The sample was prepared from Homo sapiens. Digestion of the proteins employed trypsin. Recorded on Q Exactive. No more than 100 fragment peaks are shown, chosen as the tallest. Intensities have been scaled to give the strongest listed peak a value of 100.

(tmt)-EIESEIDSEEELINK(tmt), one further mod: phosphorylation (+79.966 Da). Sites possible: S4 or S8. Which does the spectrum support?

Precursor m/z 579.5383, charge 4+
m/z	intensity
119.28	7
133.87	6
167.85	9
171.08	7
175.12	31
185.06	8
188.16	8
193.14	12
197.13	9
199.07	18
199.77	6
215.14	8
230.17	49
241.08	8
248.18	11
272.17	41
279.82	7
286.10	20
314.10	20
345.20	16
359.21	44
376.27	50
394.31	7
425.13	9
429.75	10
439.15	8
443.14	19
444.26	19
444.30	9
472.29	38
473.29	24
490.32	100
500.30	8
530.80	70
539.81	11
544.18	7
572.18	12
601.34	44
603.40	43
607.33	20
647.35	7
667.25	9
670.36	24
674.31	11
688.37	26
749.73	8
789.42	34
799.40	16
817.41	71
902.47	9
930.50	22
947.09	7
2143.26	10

Supporting ion data: b4 at 688.37, b5 at 817.41 and b6 at 930.50. Fit: S8, not S4. The modification is placed on S8, which gives (tmt)-EIESEIDS(ph)EEELINK(tmt).

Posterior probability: 99%
Annotation: 230.17 -> whole tag, 359.21 -> b1, 376.27 -> y1, 444.30 -> a2, 472.29 -> b2, 473.29 -> y2-NH3, 490.32 -> y2, 601.34 -> b3, 603.40 -> y3, 670.36 -> b4-H2O, 688.37 -> b4, 789.42 -> a5, 799.40 -> b5-H2O, 817.41 -> b5, 930.50 -> b6